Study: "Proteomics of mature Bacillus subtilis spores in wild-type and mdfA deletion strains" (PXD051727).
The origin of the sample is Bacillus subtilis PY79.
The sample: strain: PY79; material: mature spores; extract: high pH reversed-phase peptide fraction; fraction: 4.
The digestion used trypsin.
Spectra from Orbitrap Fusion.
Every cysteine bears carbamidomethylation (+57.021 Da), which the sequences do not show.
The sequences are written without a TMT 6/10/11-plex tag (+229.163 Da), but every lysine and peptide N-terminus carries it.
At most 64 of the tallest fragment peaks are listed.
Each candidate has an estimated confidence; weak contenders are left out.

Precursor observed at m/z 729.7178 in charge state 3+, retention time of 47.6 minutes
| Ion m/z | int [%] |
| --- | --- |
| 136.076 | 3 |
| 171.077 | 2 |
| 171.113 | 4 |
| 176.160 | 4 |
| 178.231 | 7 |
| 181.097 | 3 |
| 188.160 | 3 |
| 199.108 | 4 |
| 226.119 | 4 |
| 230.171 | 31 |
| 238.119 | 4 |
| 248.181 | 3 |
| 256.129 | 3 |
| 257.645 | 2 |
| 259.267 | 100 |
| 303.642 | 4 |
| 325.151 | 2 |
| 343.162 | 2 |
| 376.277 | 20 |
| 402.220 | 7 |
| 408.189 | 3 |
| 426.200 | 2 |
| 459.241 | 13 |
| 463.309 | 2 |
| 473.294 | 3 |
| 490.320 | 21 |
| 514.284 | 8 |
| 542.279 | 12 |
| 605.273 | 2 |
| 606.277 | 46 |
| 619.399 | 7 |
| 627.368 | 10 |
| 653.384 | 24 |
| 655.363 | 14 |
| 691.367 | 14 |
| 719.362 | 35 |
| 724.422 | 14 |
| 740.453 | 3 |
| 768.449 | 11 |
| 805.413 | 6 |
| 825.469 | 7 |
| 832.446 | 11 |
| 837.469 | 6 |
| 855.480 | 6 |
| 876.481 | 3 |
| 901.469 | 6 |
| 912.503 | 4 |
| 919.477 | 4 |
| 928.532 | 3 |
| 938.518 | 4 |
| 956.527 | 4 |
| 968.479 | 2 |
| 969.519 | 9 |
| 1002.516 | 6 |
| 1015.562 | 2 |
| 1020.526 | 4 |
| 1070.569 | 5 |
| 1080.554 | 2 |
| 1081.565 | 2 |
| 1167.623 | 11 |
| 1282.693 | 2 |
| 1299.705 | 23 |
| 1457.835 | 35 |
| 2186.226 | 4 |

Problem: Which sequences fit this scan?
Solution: GDGM(ox)IISTPTGSTAYNK (confidence 99%)

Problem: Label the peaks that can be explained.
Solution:
mz,ion
606.277,b4+
719.362,b5+
230.171,whole tag
653.384,y3+
490.320,y2+
376.277,y1+
655.363,b5-CH4SO+
724.422,y4+
691.367,a5+
459.241,b3+
542.279,b4-CH4SO+
768.449,b6-CH4SO+
1167.623,y9+
832.446,b6+
969.519,y7+
825.469,y5+
402.220,b2+
1002.516,b8-H2O+
855.480,b7-CH4SO+
901.469,b7-H2O+
1070.569,y8+
1020.526,b8+
912.503,y6+
919.477,b7+
238.119,internal-PTG-H2O
171.113,internal-TP-CO
199.108,internal-TP
956.527,b8-CH4SO+
136.076,Y immonium
256.129,internal-PTG
473.294,y2-NH3+
181.097,internal-TP-H2O
343.162,internal-PTGS

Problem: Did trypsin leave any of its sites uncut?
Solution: None were missed.

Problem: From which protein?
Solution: NAD kinase 2 (nadK2, O34934), residues 152 to 168.

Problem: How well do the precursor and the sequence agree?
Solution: Expected m/z 729.7171; deviation +1.0 ppm.

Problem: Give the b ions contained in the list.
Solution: b2, b3, b4, b5, b6, b7 and b8.